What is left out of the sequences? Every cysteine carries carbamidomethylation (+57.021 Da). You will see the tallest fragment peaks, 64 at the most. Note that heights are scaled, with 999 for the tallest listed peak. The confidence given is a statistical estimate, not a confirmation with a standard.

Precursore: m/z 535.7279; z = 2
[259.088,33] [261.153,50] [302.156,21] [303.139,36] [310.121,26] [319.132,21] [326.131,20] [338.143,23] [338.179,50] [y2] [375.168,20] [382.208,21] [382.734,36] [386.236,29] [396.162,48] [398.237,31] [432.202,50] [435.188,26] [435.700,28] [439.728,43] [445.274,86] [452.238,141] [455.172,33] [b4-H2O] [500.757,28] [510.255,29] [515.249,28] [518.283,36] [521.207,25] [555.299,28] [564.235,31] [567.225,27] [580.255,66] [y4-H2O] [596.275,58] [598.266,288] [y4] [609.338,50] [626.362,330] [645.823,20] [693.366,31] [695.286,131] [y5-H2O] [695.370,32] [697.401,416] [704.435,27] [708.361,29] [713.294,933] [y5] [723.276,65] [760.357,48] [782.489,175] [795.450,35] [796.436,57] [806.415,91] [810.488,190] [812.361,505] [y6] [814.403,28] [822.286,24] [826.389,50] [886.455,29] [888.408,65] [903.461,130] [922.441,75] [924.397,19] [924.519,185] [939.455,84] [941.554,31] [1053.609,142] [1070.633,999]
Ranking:
#1 EEVDEMYR, 98%
Theoretical neutral mass: 1069.4386 Da
Precursor mass error: +2.4 ppm
Matched intensity: 31%
Bonds covered: 4 of 7
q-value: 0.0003
Protein: Myosin regulatory light polypeptide 9 (MYL9, P24844)
Location: 137-144
Precursor neutral mass: 1069.441 Da
Cleavage: one end was not made by the enzyme
Order not fixed by the main ion series: E5-M6, Y7-R8

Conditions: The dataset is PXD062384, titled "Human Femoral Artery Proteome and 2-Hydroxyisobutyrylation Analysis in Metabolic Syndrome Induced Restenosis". Origin (species): Homo sapiens. Enzyme: trypsin. Measurements were performed with timsTOF Pro as the instrument. The peak lists were processed by MaxQuant, which moves fragments of known charge to their 1+ m/z.